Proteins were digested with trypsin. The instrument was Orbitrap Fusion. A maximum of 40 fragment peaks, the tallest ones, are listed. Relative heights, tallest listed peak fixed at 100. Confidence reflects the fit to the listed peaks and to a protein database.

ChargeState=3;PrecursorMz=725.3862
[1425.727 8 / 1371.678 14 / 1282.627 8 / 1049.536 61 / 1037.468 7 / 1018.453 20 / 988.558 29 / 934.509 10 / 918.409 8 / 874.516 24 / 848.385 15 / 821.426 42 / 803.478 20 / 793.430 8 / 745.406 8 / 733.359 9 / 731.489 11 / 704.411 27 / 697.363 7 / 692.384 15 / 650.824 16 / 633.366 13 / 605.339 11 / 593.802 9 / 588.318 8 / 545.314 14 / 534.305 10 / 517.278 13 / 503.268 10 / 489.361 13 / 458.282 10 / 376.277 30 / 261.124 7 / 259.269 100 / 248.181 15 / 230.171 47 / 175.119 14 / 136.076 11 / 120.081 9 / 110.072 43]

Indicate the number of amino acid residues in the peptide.
Its length is 17 residues.

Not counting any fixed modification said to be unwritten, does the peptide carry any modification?
Yes. Reportable: a TMT 6/10/11-plex tag on the N-terminus.

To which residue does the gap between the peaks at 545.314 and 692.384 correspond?
That is a gap of 147.070, so it matches phenylalanine (F) (residue mass 147.068).

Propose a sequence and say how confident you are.
[+229.1629]-VESFELDHNAVVAPYVR
Posterior probability: 0.99
Other contenders: n/a

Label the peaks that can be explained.
  175.119 y1
  534.305 y4
  605.339 y5
  704.411 y6
  803.478 y7
  874.516 y8
  988.558 y9
  458.282 b2
  545.314 b3
  692.384 b4
  821.426 b5
  934.509 b6
  1049.536 b7
  593.802 b8^2+
  650.824 b9^2+
  1371.678 b10
  517.278 y4-NH3
  588.318 y5-NH3
  1282.627 b9-H2O
  793.430 a5
  261.124 internal PY
  110.072 H immonium
  120.081 F immonium
  136.076 Y immonium
  230.171 whole tag

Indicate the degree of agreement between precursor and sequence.
Theory gives m/z 725.3863; the error is then -0.1 ppm.

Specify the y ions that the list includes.
y1, y4, y5, y6, y7, y8 and y9.

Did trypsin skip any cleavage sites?
Missed sites: 0.